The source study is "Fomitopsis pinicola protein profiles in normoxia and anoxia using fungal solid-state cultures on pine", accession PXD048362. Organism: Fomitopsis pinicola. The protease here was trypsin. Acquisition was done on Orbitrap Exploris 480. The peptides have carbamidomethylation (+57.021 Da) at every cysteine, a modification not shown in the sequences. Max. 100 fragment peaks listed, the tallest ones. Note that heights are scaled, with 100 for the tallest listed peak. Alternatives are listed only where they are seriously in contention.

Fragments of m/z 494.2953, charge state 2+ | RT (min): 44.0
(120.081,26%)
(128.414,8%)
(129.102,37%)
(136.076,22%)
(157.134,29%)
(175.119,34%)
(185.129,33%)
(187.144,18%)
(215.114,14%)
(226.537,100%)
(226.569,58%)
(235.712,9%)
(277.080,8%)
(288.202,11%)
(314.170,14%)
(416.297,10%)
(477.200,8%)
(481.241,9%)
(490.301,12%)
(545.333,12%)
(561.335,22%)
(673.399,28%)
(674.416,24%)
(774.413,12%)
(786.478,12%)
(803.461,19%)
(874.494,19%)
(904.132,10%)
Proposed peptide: LAELATTLR
Confidence: 0.99
Lower-ranked matches: none
Precursor mass error: +0.0 ppm; Matched intensity: 35%; Cleavages seen: 7 of 8; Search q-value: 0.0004; Order not shown by the fragments: none
Matched peaks: 157.134 -> a2, 175.119 -> y1, 185.129 -> b2, 288.202 -> y2, 314.170 -> b3, 490.301 -> y4, 561.335 -> y5, 674.416 -> y6, 803.461 -> y7, 874.494 -> y8